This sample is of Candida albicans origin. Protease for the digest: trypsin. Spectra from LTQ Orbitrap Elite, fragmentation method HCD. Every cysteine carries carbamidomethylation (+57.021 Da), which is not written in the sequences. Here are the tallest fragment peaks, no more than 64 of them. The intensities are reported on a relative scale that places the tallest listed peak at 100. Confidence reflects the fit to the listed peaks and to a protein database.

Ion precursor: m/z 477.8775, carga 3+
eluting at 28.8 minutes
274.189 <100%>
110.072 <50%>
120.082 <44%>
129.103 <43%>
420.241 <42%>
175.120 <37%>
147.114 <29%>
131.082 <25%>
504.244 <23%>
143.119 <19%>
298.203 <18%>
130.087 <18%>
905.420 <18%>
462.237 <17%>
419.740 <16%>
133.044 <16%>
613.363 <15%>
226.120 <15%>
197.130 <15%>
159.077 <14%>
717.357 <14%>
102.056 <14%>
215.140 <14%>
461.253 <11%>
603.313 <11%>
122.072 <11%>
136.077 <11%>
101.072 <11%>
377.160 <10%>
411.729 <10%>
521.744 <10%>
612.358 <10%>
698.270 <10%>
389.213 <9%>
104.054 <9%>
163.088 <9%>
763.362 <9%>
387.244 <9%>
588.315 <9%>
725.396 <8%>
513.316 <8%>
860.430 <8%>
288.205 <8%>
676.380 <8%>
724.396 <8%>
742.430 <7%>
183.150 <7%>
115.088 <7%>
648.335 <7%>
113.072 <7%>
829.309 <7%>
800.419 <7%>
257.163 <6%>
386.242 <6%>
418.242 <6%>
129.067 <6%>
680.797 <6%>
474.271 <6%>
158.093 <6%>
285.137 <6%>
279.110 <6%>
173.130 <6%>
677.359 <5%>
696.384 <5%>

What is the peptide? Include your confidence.
ASCAHGNMVDDVR
How sure: very strong

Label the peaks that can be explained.
175.120 is y1, 274.189 is y2, 389.213 is y3, 504.244 is y4, 603.313 is y5, 905.420 is y8, 521.744 is y9²⁺, 680.797 is y12²⁺, 159.077 is b2, 698.270 is b7, 829.309 is b8, 158.093 is y1-NH3, 257.163 is y2-NH3, 131.082 is a2, 104.054 is immonium M, 110.072 is immonium H, 133.044 is immonium C(cam)

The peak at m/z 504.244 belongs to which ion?
The ion y4 gives the peak at m/z 504.244; it corresponds to the last 4 residues (DDVR), charge 1+.

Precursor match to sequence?
Theoretical m/z 477.8750; mass error +5.3 ppm.

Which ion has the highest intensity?
Identity of m/z 274.189: y2 - the last 2 residues (VR), charge 1+.

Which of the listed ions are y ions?
y1, y2, y3, y4, y5, y8, y9 and y12.